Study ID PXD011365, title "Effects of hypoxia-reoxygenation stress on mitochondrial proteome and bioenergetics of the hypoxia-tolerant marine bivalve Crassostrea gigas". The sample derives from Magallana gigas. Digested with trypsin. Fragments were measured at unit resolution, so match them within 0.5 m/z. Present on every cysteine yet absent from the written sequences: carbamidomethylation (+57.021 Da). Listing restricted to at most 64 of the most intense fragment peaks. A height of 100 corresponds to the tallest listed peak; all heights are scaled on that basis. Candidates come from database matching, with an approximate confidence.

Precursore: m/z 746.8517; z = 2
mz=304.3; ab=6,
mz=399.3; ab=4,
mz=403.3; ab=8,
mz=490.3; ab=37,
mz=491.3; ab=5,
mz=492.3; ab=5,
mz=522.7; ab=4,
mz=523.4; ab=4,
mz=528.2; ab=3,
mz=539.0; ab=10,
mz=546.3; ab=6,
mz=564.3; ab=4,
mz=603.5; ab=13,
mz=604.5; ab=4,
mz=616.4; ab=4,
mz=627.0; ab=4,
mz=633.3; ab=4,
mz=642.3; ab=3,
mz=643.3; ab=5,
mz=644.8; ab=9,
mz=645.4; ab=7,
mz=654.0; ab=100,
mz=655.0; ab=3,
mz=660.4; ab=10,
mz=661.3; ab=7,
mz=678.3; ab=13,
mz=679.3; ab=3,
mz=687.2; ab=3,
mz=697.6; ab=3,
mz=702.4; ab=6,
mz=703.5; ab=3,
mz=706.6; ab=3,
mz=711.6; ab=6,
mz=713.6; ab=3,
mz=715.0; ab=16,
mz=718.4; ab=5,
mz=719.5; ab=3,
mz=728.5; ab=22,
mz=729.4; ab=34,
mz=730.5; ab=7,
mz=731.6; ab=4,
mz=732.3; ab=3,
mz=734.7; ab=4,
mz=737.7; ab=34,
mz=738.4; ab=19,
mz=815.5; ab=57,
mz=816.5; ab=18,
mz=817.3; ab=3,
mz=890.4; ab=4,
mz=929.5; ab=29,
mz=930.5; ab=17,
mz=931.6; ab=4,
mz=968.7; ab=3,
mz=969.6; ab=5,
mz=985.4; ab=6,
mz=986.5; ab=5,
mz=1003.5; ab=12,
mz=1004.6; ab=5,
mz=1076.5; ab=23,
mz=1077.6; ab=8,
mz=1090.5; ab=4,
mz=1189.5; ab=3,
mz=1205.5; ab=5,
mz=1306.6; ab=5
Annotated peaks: 304.3 = y2 | 403.3 = y3 | 490.3 = y4 | 491.3 = y4 isotope | 539.0 = y9^2 | 546.3 = b5-H2O | 564.3 = b5 | 603.5 = y5 or y10^2 | 644.8 = y11-H2O^2 | 654.0 = y11^2 | 660.4 = b6-H2O | 678.3 = b6 | 679.3 = b6 isotope | 718.4 = y6 | 737.7 = parent-H2O^2 | 815.5 = y7 | 816.5 = y7 isotope | 890.4 = b8 | 929.5 = y8 | 930.5 = y8 isotope | 985.4 = b9-H2O | 1003.5 = b9 | 1004.6 = b9 isotope | 1076.5 = y9 | 1077.6 = y9 isotope | 1090.5 = b10 | 1189.5 = b11 | 1205.5 = y10 | 1306.6 = y11
Peptide matches:
- SVTEM(ox)NPDLSVER 0.99
PTMs: oxidation on M5 | Formula: C60H101N17O25S | Intensity explained: 67% | Backbone bonds with an ion: 10 of 12 | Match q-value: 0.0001 | Measured neutral mass: 1491.689 Da